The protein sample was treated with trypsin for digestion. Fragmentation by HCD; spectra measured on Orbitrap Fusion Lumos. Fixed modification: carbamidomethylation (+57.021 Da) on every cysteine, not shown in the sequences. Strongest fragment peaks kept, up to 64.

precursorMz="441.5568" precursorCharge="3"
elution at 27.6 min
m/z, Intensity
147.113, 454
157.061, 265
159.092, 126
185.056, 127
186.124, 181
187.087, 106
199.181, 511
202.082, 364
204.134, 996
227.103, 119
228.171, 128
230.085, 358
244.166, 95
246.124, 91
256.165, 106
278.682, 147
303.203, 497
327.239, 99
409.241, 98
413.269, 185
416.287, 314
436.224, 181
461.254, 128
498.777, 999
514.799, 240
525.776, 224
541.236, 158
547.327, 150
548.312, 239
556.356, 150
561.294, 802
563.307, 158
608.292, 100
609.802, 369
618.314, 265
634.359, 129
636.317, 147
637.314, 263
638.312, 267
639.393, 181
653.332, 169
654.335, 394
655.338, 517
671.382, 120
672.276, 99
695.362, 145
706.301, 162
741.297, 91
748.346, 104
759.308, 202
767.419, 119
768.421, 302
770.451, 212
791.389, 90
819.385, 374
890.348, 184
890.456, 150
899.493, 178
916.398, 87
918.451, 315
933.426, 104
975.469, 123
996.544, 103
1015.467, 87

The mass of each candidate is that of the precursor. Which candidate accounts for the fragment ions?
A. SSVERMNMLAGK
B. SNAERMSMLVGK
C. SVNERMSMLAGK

Selected: B, SNAERMSMLVGK. Matching the b and y ions to the spectrum gives 3 for A, 11 for B and 3 for C.

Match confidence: 0.99
Identified fragments: y1 at 147.113, b2-NH3 at 185.056, y2-H2O at 186.124, b2 at 202.082, y2 at 204.134, y3 at 303.203, y4 at 416.287, y8^2 at 461.254, y9^2 at 525.776, b5-NH3 at 541.236, y5 at 547.327, y10^2 at 561.294, y11-NH3^2 at 609.802, y11^2 at 618.314, y6 at 634.359, b6-NH3 at 672.276, b7-NH3 at 759.308, b8-NH3 at 890.348
Probably mixed in: VKVPEVDVRGPK (3+, m/z 441.60): b2 at 228.171, y2 at 244.166, b3 at 327.239, y5 at 556.356, y6 at 671.382, y7 at 770.451, y8 at 899.493, y9 at 996.544